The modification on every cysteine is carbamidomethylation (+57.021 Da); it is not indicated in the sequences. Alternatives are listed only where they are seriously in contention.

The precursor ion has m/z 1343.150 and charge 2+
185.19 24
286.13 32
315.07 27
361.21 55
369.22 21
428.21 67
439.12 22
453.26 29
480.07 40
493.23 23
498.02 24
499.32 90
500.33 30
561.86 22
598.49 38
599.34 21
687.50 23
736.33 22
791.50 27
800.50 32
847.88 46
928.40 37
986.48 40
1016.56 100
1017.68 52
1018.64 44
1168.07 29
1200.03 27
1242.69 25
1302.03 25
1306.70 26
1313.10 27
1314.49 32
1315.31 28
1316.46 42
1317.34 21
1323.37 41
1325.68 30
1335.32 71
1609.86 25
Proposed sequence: [+43.0058]-VLDGAVCVLDGNQGVEPQTETVWR (confidence 40%) or something else (confidence 60%)
Neutral mass: 2684.285 Da
Peaks accounted for:
185.19 24 none
286.13 32 none
315.07 27 none
361.21 55 y2
369.22 21 none
428.21 67 b4
439.12 22 none
453.26 29 none
480.07 40 none
493.23 23 none
498.02 24 none
499.32 90 b5
500.33 30 b5 13C
561.86 22 none
598.49 38 b6
599.34 21 none
687.50 23 none
736.33 22 none
791.50 27 y6
800.50 32 none
847.88 46 none
928.40 37 none
986.48 40 none
1016.56 100 y8
1017.68 52 y8 13C
1018.64 44 none
1168.07 29 none
1200.03 27 none
1242.69 25 none
1302.03 25 none
1306.70 26 none
1313.10 27 none
1314.49 32 none
1315.31 28 none
1316.46 42 none
1317.34 21 none
1323.37 41 none
1325.68 30 none
1335.32 71 none
1609.86 25 none

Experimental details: The sample was obtained from Methylorubrum extorquens PA1. Conditions of this sample: strain: PA1; material: bacterial cells. The proteins were cleaved with trypsin. Data were collected with HCD fragmentation on Orbitrap Fusion. Fragments were measured at unit resolution, so match them within 0.5 m/z.